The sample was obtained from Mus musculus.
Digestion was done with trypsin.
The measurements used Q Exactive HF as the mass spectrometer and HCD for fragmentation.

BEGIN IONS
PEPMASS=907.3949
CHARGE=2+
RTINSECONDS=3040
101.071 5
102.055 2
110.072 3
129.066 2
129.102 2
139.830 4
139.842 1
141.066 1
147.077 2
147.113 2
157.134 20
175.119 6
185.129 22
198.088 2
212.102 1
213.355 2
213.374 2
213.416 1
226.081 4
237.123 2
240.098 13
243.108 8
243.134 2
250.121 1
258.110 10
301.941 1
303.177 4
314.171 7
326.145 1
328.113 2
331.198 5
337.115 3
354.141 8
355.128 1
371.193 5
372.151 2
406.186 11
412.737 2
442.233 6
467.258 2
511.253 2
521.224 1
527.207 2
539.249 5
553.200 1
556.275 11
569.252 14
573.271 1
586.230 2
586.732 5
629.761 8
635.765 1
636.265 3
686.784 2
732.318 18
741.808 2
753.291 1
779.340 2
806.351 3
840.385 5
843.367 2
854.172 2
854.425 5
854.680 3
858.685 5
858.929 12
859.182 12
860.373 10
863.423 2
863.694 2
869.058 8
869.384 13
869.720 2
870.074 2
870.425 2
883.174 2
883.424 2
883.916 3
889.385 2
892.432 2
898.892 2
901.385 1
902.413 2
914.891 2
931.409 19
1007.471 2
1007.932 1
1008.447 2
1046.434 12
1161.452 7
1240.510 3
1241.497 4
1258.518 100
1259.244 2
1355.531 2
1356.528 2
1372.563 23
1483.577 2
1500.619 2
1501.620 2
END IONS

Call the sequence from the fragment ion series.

The precursor m/z of 907.3949 at charge 2+ translates to a neutral mass of 1812.775 Da.

The y series goes from the C-terminus, and its starting value is water plus a proton (19.018):
y1 175.119: +156.101 = R
y2 303.177: +128.058 = Q
y3 406.186: +103.009 = C
y4 569.252: +163.066 = Y
y5 732.318: +163.066 = Y
y6 860.373: +128.055 = Q
y7 931.409: +71.036 = A
y8 1046.434: +115.025 = D
y10 1258.518: +212.084 = perhaps D + P (order unknown)
y11 1372.563: +114.045 = N
y12 1500.619: +128.056 = Q
From the final y ion to the full peptide (MH+): 313.16 = unidentified residues

b series from the N-terminal end, starting value H+ (1.007):
b2 185.129: +184.122 = perhaps A + L/I (order unknown)
b3 314.171: +129.042 = E
b4 442.233: +128.062 = Q
b5 556.275: +114.042 = N

Sequence with mass gaps: <gap 184.122>EQN<gap 212.084>DAQYYCQR.

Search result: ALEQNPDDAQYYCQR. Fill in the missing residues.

Gap 184.122 -> AL (184.121)
Gap 212.084 -> PD (212.080)
Whole peptide: calculated 1812.774 Da, measured 1812.775.

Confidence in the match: firm
Matched peaks: 101.071: Imm-Q; 102.055: Imm-E; 157.134: a2; 175.119: y1; 185.129: b2; 212.102: NP internal; 240.098: EQ-H2O internal; 243.108: QN internal; 243.134: LE internal; 258.110: EQ internal; 303.177: y2; 314.171: b3; 328.113: PDD internal; 354.141: EQN-H2O internal; 371.193: LEQ internal; 372.151: EQN internal; 406.186: y3; 442.233: b4; 527.207: PDDAQ internal; 539.249: b5-NH3; 556.275: b5; 569.252: y4; 629.761: y10^2+; 686.784: y11^2+; 732.318: y5; 741.808: y12-H2O^2+; 860.373: y6; 931.409: y7; 1046.434: y8; 1240.510: y10-H2O; 1241.497: y10-NH3; 1258.518: y10; 1355.531: y11-NH3; 1356.528: y11-NH3 M+1; 1372.563: y11; 1500.619: y12; 1501.620: y12 M+1